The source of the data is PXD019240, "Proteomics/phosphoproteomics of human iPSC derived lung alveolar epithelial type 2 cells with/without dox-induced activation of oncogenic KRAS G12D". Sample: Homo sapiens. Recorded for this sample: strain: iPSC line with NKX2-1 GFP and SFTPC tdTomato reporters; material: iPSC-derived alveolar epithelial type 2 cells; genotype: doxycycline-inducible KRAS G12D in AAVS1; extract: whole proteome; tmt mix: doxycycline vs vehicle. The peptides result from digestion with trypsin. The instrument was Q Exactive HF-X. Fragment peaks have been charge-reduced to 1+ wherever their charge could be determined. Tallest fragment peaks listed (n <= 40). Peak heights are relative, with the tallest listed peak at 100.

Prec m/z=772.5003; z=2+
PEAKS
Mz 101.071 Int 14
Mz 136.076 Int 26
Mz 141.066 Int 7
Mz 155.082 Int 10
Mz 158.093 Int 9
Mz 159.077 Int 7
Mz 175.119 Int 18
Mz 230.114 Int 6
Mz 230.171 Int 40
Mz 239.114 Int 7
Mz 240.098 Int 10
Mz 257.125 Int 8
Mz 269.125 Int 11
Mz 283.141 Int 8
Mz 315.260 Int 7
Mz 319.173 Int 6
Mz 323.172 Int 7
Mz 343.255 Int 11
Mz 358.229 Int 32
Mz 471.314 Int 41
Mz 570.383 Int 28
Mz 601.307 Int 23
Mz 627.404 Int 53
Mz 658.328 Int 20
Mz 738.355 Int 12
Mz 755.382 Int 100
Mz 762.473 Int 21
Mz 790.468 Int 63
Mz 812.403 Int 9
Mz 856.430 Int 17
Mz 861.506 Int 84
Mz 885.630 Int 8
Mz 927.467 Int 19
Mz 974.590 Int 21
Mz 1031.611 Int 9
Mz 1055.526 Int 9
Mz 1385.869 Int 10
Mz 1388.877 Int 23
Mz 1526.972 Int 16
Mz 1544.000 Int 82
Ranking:
* (+229.16)-LQLELSK(+229.16)VR | 90%
Formula: C64[13C]8H128N16[15N]2O18 | Calculated monoisotopic mass: 1542.9863 Da | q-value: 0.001 | Protein match: Prelamin-A/C (LMNA, P02545) | Order not shown by the fragments: L3-V8
Marked peaks:
parent 1544.000
b_7-NH3^2 627.404
b_2 471.314
whole tag 230.171
y_1 175.119
imm. Q 101.071
b_1 343.255
y_1-NH3 158.093
a_1 315.260